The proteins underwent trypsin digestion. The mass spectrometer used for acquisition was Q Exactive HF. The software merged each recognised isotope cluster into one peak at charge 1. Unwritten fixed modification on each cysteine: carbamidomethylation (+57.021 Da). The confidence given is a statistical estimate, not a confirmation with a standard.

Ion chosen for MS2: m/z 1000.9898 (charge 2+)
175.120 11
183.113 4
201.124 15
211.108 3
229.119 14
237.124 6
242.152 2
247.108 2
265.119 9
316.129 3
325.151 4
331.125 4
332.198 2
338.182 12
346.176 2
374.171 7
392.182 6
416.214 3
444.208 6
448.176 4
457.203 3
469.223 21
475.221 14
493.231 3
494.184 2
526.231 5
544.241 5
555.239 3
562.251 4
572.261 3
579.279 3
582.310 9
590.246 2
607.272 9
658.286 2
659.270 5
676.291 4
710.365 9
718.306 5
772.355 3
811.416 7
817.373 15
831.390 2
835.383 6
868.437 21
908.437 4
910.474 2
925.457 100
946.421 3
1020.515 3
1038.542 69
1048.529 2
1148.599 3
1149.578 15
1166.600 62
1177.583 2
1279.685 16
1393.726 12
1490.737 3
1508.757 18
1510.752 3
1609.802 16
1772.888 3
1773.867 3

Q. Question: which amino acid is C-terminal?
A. It is arginine (R).

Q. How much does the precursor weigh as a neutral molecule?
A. 1999.965 Da, found by subtracting 1.00728 from the m/z and multiplying the difference by 2.

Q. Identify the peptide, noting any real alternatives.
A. EVYTS[Formyl]NLQLGGTQIMYR
P(correct): 90%

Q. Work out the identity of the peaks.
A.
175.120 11 y1
183.113 4 ?
201.124 15 a2
211.108 3 b2-H2O
229.119 14 b2
237.124 6 internal-YT-CO
242.152 2 internal-LQ
247.108 2 internal-YT-H2O
265.119 9 internal-YT
316.129 3 ?
325.151 4 ?
331.125 4 internal-TS[Formyl]N
332.198 2 ?
338.182 12 y2
346.176 2 ?
374.171 7 b3-H2O
392.182 6 b3
416.214 3 ?
444.208 6 internal-TS[Formyl]NL
448.176 4 ?
457.203 3 ?
469.223 21 y3
475.221 14 b4-H2O
493.231 3 b4
494.184 2 ?
526.231 5 ?
544.241 5 ?
555.239 3 ?
562.251 4 ?
572.261 3 ?
579.279 3 ?
582.310 9 y4
590.246 2 b5-H2O
607.272 9 ?
658.286 2 ?
659.270 5 ?
676.291 4 ?
710.365 9 y5
718.306 5 ?
772.355 3 ?
811.416 7 y6
817.373 15 b7-H2O
831.390 2 ?
835.383 6 b7
868.437 21 y7
908.437 4 y8-NH3
910.474 2 ?
925.457 100 y8
946.421 3 b8-NH3
1020.515 3 ?
1038.542 69 y9
1048.529 2 ?
1148.599 3 y10-H2O
1149.578 15 y10-NH3
1166.600 62 y10
1177.583 2 ?
1279.685 16 y11
1393.726 12 y12
1490.737 3 y13-H2O
1508.757 18 y13
1510.752 3 ?
1609.802 16 y14
1772.888 3 ?
1773.867 3 ?

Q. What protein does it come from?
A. Biotin carboxylase (SMACR_09567, A0A8S8ZG96), residues 1792 to 1808.